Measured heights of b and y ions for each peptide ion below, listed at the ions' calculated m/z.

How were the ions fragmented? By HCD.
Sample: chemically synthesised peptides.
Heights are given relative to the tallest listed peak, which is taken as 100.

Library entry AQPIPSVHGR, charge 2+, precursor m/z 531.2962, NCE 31
(175.119;2) y1
(200.103;37) b2
(232.140;1) y2
(297.156;6) b3
(326.680;41) y6++
(369.199;2) y3
(383.222;1) y7++
(410.240;2) b4
(431.748;14) y8++
(468.268;1) y4
(555.300;2) y5
(652.353;100) y6
(765.437;4) y7
(862.489;98) y8

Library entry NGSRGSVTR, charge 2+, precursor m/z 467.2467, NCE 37
(172.072;19) b2
(175.119;100) y1
(259.104;5) b3
(260.148;3) y5++
(276.167;16) y2
(338.198;3) y6++
(375.235;15) y3
(381.714;5) y7++
(410.225;7) y8++
(415.205;14) b4
(462.267;19) y4
(472.226;2) b5
(519.289;91) y5
(559.258;15) b6
(658.327;42) b7
(759.374;21) b8

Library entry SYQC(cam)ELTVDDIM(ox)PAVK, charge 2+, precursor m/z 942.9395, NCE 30
(147.113;13) y1
(246.181;6) y2
(251.103;22) b2
(379.161;28) b3
(414.271;100) y4
(539.192;6) b4
(561.307;22) y5
(668.234;12) b5
(674.391;13) y6
(781.319;4) b6
(789.417;17) y7
(904.444;50) y8
(1003.513;28) y9
(1104.561;52) y10
(1217.645;24) y11
(1346.687;11) y12
(1506.718;13) y13

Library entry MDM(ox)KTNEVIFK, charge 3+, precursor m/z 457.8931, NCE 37
(147.113;82) y1
(294.181;100) y2
(394.110;9) b3
(407.265;38) y3
(489.785;4) y8++
(506.334;15) y4
(635.376;3) y5
(749.419;4) y6
(850.467;11) y7
(978.562;3) y8

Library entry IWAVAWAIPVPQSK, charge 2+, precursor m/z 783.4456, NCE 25
(147.113;17) y1
(300.171;38) b2
(371.208;55) b3
(459.256;82) y4
(470.276;27) b4
(541.313;44) b5
(655.377;100) y6
(727.393;18) b6
(768.461;37) y7
(798.430;40) b7
(839.499;61) y8
(911.514;24) b8
(1025.578;87) y9
(1096.615;69) y10
(1107.635;17) b10
(1195.683;25) y11
(1266.720;41) y12

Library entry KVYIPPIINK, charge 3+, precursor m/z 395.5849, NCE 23
(147.113;4) y1
(228.171;1) b2
(261.156;14) y2
(292.692;7) y5++
(301.189;10) b5++
(341.218;60) y6++
(349.715;2) b6++
(374.240;25) y3
(391.234;14) b3
(487.324;21) y4
(504.318;100) b4
(584.377;86) y5
(601.371;17) b5
(681.429;17) y6
(698.424;1) b6
(811.508;1) b7

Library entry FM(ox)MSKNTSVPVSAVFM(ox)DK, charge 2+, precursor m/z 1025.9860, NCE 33
(147.113;7) y1
(262.140;10) y2
(295.111;50) b2
(409.175;26) y3
(513.184;11) b4
(556.244;49) y4
(641.279;6) b5
(655.312;8) y5
(726.349;8) y6
(755.321;8) b6
(813.381;30) y7
(1009.502;100) y9
(1042.470;29) b9
(1296.650;9) y12
(1410.693;10) y13

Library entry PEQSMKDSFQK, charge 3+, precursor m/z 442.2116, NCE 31
(147.113;27) y1
(227.103;19) b2
(275.171;5) y2
(355.161;17) b3
(408.681;5) b7++
(442.221;100) y7++
(452.197;3) b8++
(485.737;4) y8++
(509.272;18) y4
(549.766;7) y9++
(614.287;14) y10++
(624.299;39) y5
(970.466;5) y8

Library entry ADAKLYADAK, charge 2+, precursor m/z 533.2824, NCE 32
(147.113;30) y1
(187.071;17) b2
(218.150;100) y2
(258.108;8) b3
(333.177;9) y3
(386.203;9) b4
(404.214;13) y4
(404.732;13) y7++
(424.711;1) b8++
(440.250;51) y8++
(497.764;14) y9++
(499.287;19) b5
(567.277;36) y5
(662.351;22) b6
(680.361;66) y6
(733.388;6) b7
(808.456;12) y7
(848.415;22) b8
(879.493;9) y8
(919.452;3) b9
(994.520;2) y9